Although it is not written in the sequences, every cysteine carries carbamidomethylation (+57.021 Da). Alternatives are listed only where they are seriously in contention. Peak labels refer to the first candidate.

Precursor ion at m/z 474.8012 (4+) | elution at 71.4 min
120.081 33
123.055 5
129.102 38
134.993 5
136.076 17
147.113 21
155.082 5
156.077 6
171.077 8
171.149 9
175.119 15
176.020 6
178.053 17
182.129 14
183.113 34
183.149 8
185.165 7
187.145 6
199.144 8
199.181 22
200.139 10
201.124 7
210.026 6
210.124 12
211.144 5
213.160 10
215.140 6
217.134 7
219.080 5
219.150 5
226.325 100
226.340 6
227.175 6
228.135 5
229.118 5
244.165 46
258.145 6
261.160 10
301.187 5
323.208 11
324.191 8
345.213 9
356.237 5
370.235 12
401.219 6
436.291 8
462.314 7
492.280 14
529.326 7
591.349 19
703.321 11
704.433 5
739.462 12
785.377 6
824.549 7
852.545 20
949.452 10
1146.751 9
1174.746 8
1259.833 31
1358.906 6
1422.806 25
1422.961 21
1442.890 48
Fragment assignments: y1 +K 147.11, y2 +P 244.17, y3 +T 345.21, y4 +F 492.28, y5 +V 591.35, y6 +I 704.43, y12 1442.89, b2 +QV 228.14, y1-H2O 129.10, b2-H2O 210.12, b3-H2O 323.21, b3-NH3 324.19, b4-H2O 436.29, b10-H2O 1174.75, a2 200.14, int PFRK 529.33, int PFRKPL 739.46, immonium F 120.08
Best match: QVLLPFRKPLIVFTPK
Assignment confidence: firm, 99%
Mass error: -0.2 ppm; Explained intensity: 36%; Backbone bonds with an ion: 8 of 15; Taxon: Rattus norvegicus; Observed mass: 1895.176 Da

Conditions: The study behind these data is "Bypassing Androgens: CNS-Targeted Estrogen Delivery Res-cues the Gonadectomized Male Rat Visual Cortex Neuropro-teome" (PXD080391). Source species: Rattus norvegicus. Sample details: strain: Brown Norway; material: visual cortex. enzyme=trypsin. Recorded on Orbitrap Exploris 480.